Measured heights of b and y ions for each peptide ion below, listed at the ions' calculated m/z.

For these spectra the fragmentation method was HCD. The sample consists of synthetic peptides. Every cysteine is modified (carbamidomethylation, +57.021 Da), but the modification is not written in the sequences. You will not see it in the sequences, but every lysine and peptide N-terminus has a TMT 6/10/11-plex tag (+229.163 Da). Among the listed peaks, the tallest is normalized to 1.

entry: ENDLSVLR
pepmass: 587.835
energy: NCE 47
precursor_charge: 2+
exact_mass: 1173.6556
mz_values: [175.119,288.203,359.213,387.271,473.256,474.303,587.388,588.283,701.367,788.399,816.457,887.467]
intensity_values: [0.82,0.09,0.17,0.05,0.15,0.06,0.42,1.00,0.26,0.32,0.06,0.02]
ion: ["y1","y2","b1","y3","b2","y4","y5","b3","b4","b5","y7","b6"]

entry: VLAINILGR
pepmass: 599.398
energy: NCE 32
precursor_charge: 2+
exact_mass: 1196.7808
mz_values: [175.119,232.140,329.239,345.224,442.323,458.309,513.360,572.352,626.444,685.436,740.487,756.473,853.571,869.557,966.655,1023.676]
intensity_values: [0.31,0.06,0.60,0.06,0.25,0.04,0.32,0.12,0.17,0.18,0.62,0.36,0.44,1.00,0.20,0.18]
ion: ["y1","y2","b1","y3","b2","y4","b3","y5","b4","y6","b5","y7","b6","y8","b7","b8"]

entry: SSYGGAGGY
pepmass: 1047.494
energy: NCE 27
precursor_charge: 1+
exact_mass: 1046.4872
mz_values: [296.124,317.202,367.161,404.234,424.183,481.204,567.298,624.319,644.267,681.341,731.299,752.378,809.399,866.421]
intensity_values: [0.01,0.24,0.01,0.37,0.01,0.04,0.67,0.41,0.06,0.50,0.08,1.00,0.53,0.56]
ion: ["y3","b1","y4","b2","y5","y6","b3","b4","y7","b5","y8","b6","b7","b8"]

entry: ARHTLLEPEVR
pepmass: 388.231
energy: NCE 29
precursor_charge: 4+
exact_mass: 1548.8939
mz_values: [175.119,250.645,270.171,274.187,297.687,348.211,350.880,403.230,404.753,457.308,461.295,500.283,525.817,629.325,695.415,808.499]
intensity_values: [0.15,0.38,0.01,0.43,0.05,0.18,0.01,0.26,1.00,0.01,0.75,0.72,0.46,0.03,0.01,0.04]
ion: ["y1","y4^2+","b5^3+","y2","b3^2+","b4^2+","b7^3+","y3","b5^2+","b2","b6^2+","y4","b7^2+","y5","b4","b5"]

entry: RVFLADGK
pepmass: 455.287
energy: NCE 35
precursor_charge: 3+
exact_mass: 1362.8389
mz_values: [193.639,217.152,243.174,274.666,316.708,373.250,376.276,386.271,408.768,433.297,466.282,485.340,494.793,548.324,619.361,632.408,732.445,745.492,816.529,879.514,931.556,988.578]
intensity_values: [0.13,0.02,0.03,0.01,0.11,0.12,0.36,0.09,0.13,1.00,0.92,0.02,0.05,0.50,0.41,0.07,0.08,0.06,0.04,0.02,0.11,0.03]
ion: ["b1^2+","y2^2+","b2^2+","y3^2+","b3^2+","b4^2+","y1","b1","b5^2+","y2","b6^2+","b2","b7^2+","y3","y4","b3","y5","b4","b5","y6","b6","b7"]

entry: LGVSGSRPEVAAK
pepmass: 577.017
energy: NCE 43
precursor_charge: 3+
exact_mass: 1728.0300
mz_values: [343.254,376.276,400.276,422.260,443.769,447.313,492.295,499.344,518.350,543.827,556.817,572.338,586.376,606.351,615.854,617.418,641.869,643.398,665.388,677.388,693.899,730.430,746.461,843.514]
intensity_values: [0.62,0.86,0.74,0.05,0.24,0.75,0.08,0.63,1.00,0.04,0.16,0.04,0.34,0.06,0.08,0.47,0.06,0.32,0.05,0.03,0.17,0.23,0.15,0.43]
ion: ["b1","y1","b2","y6^2+","b7^2+","y2","b8^2+","b3","y3","y8^2+","b9^2+","y9^2+","b4","b10^2+","y10^2+","y4","b11^2+","b5","y11^2+","b12^2+","y12^2+","b6","y5","y6"]

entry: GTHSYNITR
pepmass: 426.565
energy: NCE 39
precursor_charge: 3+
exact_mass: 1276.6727
mz_values: [175.119,263.153,276.167,287.192,306.669,388.239,389.251,445.222,445.728,503.294,525.298,612.330,666.357,753.389]
intensity_values: [0.47,0.61,0.20,0.33,0.39,1.00,0.39,0.10,0.06,0.63,0.24,0.08,0.35,0.35]
ion: ["y1","b3^2+","y2","b1","b4^2+","b2","y3","b6^2+","y7^2+","y4","b3","b4","y5","y6"]

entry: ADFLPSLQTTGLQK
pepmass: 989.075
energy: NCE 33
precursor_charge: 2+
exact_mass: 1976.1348
mz_values: [301.207,376.276,416.234,504.334,563.303,617.418,651.385,674.440,676.387,707.927,773.440,775.488,860.472,876.535,973.556,1004.594,1101.614,1117.678,1202.662,1204.710,1301.763,1303.710,1360.731,1414.847,1473.815,1561.915,1601.874]
intensity_values: [0.13,0.26,0.69,0.20,0.62,0.05,0.05,0.16,1.00,0.02,0.03,0.13,0.07,0.15,0.07,0.11,0.06,0.03,0.02,0.03,0.45,0.02,0.01,0.04,0.01,0.04,0.01]
ion: ["b1","y1","b2","y2","b3","y3","y10^2+","y4","b4","y11^2+","b5","y5","b6","y6","b7","y7","b8","y8","b9","y9","y10","b10","b11","y11","b12","y12","b13"]

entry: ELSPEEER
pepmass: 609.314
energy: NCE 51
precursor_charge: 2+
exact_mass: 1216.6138
mz_values: [175.119,304.162,359.213,433.204,472.297,559.329,562.247,659.299,746.332,785.424,859.416]
intensity_values: [1.00,0.43,0.90,0.13,0.50,0.57,0.02,0.09,0.04,0.06,0.05]
ion: ["y1","y2","b1","y3","b2","b3","y4","y5","y6","b5","y7"]

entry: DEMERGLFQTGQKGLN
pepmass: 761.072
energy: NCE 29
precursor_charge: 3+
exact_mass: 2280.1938
mz_values: [133.061,246.145,345.197,423.256,445.716,473.780,474.240,530.768,604.303,605.280,660.424,668.332,718.856,734.323,747.366,774.446,788.483,811.396,838.968,845.504,904.488,946.552,969.009,990.025,1074.610,1207.598,1221.679,1391.784]
intensity_values: [0.27,0.04,1.00,0.04,0.64,0.09,0.62,0.22,0.24,0.24,0.24,0.42,0.27,0.51,0.27,0.36,0.11,0.22,0.07,0.53,0.27,0.40,0.51,0.09,0.11,0.07,0.07,0.09]
ion: ["y1","y2","b1","y6^2+","b5^2+","y7^2+","b2","b7^2+","b8^2+","b3","y4","b9^2+","b10^2+","b4","b11^2+","y12^2+","y5","b12^2+","y13^2+","y6","y14^2+","y7","y15^2+","b13^2+","y8","b8","y9","y11"]

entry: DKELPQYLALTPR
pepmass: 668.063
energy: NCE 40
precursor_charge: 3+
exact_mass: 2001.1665
mz_values: [175.119,272.172,345.197,351.731,373.219,416.252,417.248,472.794,486.303,521.321,557.341,585.350,586.345,666.882,670.425,723.424,758.942,815.484,829.496,831.498,833.488,914.535,944.582,961.547,1058.599,1169.693,1171.683,1300.726]
intensity_values: [0.24,0.24,0.19,0.09,0.08,1.00,0.06,0.56,0.09,0.13,0.34,0.75,0.11,0.41,0.22,0.20,0.13,0.03,0.11,0.23,0.29,0.07,0.17,0.16,0.56,0.05,0.12,0.04]
ion: ["y1","y2","b1","b2^2+","y3","b3^2+","y7^2+","b4^2+","y4","b5^2+","y5","b6^2+","y10^2+","b7^2+","y6","b8^2+","b9^2+","b10^2+","y12^2+","b3","y7","b12^2+","b4","y8","y9","b6","y10","y11"]

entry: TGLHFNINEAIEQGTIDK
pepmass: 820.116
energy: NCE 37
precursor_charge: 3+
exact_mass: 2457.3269
mz_values: [319.695,376.276,388.239,393.229,450.250,491.303,501.323,506.793,563.814,604.387,628.335,638.382,663.854,705.434,762.456,785.451,890.514,899.494,1012.578,1019.557,1132.641,1203.678]
intensity_values: [0.39,0.72,0.04,0.20,1.00,0.37,0.33,0.36,0.43,0.18,0.64,0.29,0.46,0.17,0.47,0.15,0.10,0.14,0.08,0.15,0.08,0.06]
ion: ["b4^2+","y1","b2","b5^2+","b6^2+","y2","b3","b7^2+","b8^2+","y3","b9^2+","b4","b10^2+","y4","y5","b5","y6","b6","b7","y7","y8","y9"]

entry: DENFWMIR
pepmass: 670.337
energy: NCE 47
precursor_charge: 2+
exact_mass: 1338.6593
mz_values: [175.119,288.203,345.197,419.243,474.240,588.283,605.323,735.351,752.391,866.434,921.430,995.477]
intensity_values: [0.81,0.10,0.35,0.09,0.32,1.00,0.07,0.60,0.05,0.06,0.10,0.13]
ion: ["y1","y2","b1","y3","b2","b3","y4","b4","y5","y6","b5","y7"]